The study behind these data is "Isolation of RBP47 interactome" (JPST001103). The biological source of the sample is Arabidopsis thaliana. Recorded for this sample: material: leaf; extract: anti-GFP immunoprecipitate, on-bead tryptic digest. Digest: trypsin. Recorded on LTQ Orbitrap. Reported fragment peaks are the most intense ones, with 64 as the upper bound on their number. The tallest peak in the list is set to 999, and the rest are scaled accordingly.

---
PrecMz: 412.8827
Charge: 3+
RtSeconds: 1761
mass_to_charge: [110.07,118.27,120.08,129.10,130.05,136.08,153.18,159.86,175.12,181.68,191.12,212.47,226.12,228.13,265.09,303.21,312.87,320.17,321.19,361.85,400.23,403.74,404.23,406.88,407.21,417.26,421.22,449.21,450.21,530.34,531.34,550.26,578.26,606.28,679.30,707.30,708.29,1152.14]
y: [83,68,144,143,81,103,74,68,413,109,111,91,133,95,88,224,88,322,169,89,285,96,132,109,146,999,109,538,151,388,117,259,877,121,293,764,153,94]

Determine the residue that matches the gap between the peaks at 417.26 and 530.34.
The two peaks differ by 113.08; this matches leucine or isoleucine (L/I), residue mass 113.08.

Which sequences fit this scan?
RYEEEINKR [0.99]

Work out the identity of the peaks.
175.12: y1 +R
303.21: y2 +K
417.26: y3 +N
530.34: y4 +I
320.17: b2 +RY
449.21: b3 +E
578.26: b4 +E
707.30: b5 +E
400.23: y3-17
321.19: y5-18^2
421.22: a3
550.26: a4
406.88: prec-18^3
136.08: Y immonium
407.21: prec-18^3 iso1